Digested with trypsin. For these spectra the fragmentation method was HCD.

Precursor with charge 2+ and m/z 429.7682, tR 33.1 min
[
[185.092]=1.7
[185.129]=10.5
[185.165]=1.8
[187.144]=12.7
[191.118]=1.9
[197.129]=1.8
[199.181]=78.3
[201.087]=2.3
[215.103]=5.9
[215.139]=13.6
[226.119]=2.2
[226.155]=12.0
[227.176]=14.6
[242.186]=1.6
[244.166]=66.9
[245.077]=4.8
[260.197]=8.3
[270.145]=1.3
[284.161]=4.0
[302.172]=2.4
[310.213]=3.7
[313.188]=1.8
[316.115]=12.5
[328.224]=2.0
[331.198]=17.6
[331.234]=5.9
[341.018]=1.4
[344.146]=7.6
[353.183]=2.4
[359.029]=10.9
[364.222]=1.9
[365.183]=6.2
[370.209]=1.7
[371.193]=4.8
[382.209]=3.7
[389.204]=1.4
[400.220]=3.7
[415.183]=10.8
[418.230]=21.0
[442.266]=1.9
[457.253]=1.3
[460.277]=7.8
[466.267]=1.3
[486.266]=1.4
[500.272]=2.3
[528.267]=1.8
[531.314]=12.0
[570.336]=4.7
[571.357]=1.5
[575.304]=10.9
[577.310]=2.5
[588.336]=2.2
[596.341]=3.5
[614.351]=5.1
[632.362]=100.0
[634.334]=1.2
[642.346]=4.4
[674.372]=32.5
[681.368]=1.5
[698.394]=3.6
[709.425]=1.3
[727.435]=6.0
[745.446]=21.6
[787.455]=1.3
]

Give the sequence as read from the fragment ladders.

Given a precursor m/z of 429.7682 and a charge of 2+, the neutral mass equals 857.522 Da.

Series: y; read from: C-terminus; start: water plus a proton (19.018):
y2 244.166: +225.148 = a gap, perhaps K + P
y3 331.198: +87.032 = S
y4 418.230: +87.032 = S
y5 531.314: +113.084 = L/I
y6 632.362: +101.048 = T
y7 745.446: +113.084 = L/I
The gap from the last y ion to the whole peptide (MH+) is 113.08, which corresponds to L/I

b series from the N-terminal end, starting value H+ (1.007):
b2 227.176: +226.169 = maybe L/I + L/I
b3 328.224: +101.048 = T

Putting the steps together: LLTLSS(225.148 Da). This is not a full sequence. Read L as L or I.

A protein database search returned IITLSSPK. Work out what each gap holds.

225.148: PK, 225.148 by calculation
Its calculated mass is 857.522 Da, and the precursor gives 857.522.

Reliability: 99%
Peak identities:
- 185.09: internal-SP
- 187.14: internal-IT-CO
- 197.13: internal-IT-H2O
- 199.18: a2
- 215.14: internal-IT
- 226.16: y2-H2O
- 227.18: b2
- 244.17: y2
- 284.16: internal-TLS-H2O
- 302.17: internal-TLS
- 310.21: b3-H2O
- 313.19: y3-H2O
- 328.22: b3
- 331.20: y3
- 364.22: y7-H2O(2+)
- 389.20: internal-TLSS
- 400.22: y4-H2O
- 418.23: y4
- 531.31: y5
- 614.35: y6-H2O
- 632.36: y6
- 727.44: y7-H2O
- 745.45: y7
Probably co-isolated: AIVDEALK [z=2] - b2 185.13, y2 260.20, y3 331.23, y4 460.28, b5 528.27, y5 575.30, y6 674.37, y7 787.46